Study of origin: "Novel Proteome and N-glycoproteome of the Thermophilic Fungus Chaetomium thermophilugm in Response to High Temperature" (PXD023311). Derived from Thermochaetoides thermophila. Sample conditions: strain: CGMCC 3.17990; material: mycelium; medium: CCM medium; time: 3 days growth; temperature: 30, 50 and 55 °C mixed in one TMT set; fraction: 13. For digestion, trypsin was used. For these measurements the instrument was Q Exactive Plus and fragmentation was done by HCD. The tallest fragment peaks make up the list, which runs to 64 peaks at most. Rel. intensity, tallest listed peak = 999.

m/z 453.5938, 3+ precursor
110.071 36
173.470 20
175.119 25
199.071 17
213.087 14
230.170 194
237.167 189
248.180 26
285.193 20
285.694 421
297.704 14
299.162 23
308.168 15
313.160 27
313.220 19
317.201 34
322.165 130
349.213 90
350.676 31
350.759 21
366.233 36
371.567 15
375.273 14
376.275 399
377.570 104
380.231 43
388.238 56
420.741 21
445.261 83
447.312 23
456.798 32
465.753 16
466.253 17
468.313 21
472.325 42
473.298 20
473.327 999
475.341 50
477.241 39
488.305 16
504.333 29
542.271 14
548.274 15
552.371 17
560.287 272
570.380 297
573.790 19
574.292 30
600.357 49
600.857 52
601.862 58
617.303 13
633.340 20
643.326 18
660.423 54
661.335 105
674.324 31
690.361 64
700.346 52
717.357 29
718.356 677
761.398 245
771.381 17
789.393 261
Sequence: [+229.1629]-SAGDTGAPPK[+229.1629] (confidence 99%)
Formula: C53[13C]8H101N13[15N]2O19 | Precursor error: -0.8 ppm | Matched intensity: 76% | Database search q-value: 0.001 | Source protein: ATPase inhibitor, mitochondrial (CTHT_0054400, G0SBQ4) | Taxon: Chaetomium thermophilum | Precursor neutral mass: 1357.760 Da | Peptide ends: one end was not made by the enzyme
Interpreted peaks: 230.17: cleaved tag, 237.17: y2^2, 285.69: y3^2, 317.20: b1, 376.28: y1, 388.24: b2, 445.26: b3, 473.33: y2, 542.27: b4-H2O, 552.37: y3-H2O, 560.29: b4, 570.38: y3, 633.34: a5, 643.33: b5-H2O, 661.34: b5, 690.36: a6, 700.35: b6-H2O, 718.36: b6, 761.40: a7, 771.38: b7-H2O, 789.39: b7